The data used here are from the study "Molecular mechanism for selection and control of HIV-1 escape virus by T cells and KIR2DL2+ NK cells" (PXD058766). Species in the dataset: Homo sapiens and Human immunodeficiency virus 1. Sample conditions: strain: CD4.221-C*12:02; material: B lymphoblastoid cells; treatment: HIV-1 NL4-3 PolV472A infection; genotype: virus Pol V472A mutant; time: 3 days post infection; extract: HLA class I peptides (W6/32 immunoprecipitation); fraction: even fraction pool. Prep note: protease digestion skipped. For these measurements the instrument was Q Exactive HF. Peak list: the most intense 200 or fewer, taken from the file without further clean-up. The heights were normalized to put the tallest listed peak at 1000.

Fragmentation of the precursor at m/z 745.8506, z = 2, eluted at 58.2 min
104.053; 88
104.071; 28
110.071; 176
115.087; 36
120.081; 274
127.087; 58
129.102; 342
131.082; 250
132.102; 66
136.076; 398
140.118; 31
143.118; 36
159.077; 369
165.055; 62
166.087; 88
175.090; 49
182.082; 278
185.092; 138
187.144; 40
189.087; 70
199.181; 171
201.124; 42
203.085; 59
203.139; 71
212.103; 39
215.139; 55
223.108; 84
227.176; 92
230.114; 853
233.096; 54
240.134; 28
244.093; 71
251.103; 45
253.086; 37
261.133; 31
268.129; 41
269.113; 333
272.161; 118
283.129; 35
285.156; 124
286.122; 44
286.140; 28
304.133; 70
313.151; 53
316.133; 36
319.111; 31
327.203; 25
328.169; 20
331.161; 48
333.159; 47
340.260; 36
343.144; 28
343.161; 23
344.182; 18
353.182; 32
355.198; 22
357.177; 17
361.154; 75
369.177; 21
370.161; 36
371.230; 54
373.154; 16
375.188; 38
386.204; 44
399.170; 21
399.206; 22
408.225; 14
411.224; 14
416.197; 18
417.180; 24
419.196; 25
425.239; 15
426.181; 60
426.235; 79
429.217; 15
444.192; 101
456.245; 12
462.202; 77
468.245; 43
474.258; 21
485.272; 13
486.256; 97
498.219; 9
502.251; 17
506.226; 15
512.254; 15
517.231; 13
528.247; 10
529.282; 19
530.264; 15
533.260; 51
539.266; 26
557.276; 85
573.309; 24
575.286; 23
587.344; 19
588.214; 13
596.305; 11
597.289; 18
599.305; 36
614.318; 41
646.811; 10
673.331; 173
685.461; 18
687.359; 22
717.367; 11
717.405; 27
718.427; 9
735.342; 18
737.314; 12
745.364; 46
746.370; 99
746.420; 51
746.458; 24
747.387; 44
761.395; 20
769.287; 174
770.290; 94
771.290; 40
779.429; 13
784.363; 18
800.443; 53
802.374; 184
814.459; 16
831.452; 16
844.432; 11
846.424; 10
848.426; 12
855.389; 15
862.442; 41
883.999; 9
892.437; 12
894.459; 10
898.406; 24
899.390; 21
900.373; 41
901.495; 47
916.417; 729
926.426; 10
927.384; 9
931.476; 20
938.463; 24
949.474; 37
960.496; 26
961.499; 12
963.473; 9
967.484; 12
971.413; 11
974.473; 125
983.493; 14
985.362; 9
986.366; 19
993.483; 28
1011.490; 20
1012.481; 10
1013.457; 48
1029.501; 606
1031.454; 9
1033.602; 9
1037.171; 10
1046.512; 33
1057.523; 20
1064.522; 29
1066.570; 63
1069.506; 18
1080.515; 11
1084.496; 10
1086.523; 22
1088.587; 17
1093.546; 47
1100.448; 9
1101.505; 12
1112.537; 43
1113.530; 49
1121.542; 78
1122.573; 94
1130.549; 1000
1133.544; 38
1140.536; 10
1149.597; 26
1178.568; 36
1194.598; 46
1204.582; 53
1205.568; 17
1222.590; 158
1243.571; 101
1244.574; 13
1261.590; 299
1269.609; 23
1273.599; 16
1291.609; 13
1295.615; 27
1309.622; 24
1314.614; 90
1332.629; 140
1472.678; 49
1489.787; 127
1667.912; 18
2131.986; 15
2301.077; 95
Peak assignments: 1130.55: y9; 230.11: b3; 916.42: y7; 1029.50: y8; 136.08: immonium Y; 159.08: b2; 269.11: y2; 1261.59: y10; 182.08: y1; 120.08: immonium F; 131.08: a2; 802.37: y6; 673.33: y5; 1222.59: b11; 1332.63: y11; 974.47: b9; 1243.57: y10-H2O; 444.19: b5-H2O; 1314.61: y11-H2O; 104.05: immonium M; 557.28: b6-H2O; 1121.54: b10; 462.20: b5; 361.15: b4; 244.09: int NE; 304.13: int AMT; 189.09: int TS; 203.09: int AM; 215.14: int TL; 233.10: int MT; 1204.58: b11-H2O; 175.09: int AM-CO; 1113.53: y9-NH3; 1093.55: a10; 333.16: a4; 1194.60: a11; 251.10: y2-H2O; 286.12: int AMT-H2O; 1112.54: y9-H2O; 187.14: int TL-CO; 212.10: b3-H2O; 370.16: y3; 343.14: b4-H2O; 1309.62: b12; 898.41: y7-H2O; 575.29: b6; 899.39: y7-NH3; 1011.49: y8-H2O; 784.36: y6-H2O; 357.18: int LNE; 1205.57: b11-NH3; 517.23: y4; 1244.57: y10-H2O M+1; 1291.61: b12-H2O; 1012.48: y8-NH3
Interpretation: SAAMTLNERFTSY (confident, 99%)
Calculated mass: 1489.6871 Da
Share of listed intensity explained: 59%
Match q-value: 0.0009
Taxon: Homo sapiens
Order not fixed by the main ion series: S1-A2